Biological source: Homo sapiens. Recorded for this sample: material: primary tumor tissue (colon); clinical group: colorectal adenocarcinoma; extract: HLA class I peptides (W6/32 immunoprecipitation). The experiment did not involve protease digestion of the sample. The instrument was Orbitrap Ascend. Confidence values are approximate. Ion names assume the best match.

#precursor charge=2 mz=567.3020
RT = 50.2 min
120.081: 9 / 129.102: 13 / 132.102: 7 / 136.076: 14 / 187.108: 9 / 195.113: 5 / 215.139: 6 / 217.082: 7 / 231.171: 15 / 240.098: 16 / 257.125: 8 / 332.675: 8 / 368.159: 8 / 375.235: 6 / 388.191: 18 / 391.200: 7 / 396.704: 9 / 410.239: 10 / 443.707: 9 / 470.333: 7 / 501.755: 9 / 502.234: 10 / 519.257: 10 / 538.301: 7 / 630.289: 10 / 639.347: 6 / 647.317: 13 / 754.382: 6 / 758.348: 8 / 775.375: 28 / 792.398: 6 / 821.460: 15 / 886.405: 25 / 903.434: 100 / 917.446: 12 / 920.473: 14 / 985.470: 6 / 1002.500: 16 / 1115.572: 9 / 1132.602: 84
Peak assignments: 132.102 y1 +L, 231.171 y2 +V, 391.200 b3 +KDF, 519.257 b4 +Q, 647.317 b5 +Q, 775.375 b6 +Q, 388.191 b6^2+, 903.434 b7 +Q, 1002.500 b8 +V, 501.755 b8^2+, 502.234 b4-NH3, 630.289 b5-NH3, 758.348 b6-NH3, 886.405 b7-NH3, 443.707 b7-NH3^2+, 985.470 b8-NH3, 257.125 internal QQ, 120.081 immonium F
Plausible peptides:
- KDFQQQQVL: 99%
Mods: none | Monoisotopic mass: 1132.5877 Da | Cleavages seen: 6 of 8 | Protein match: Nesprin-2 (SYNE2, Q8WXH0) | Observed mass: 1132.589 Da | Stretches of unproven order: K1-F3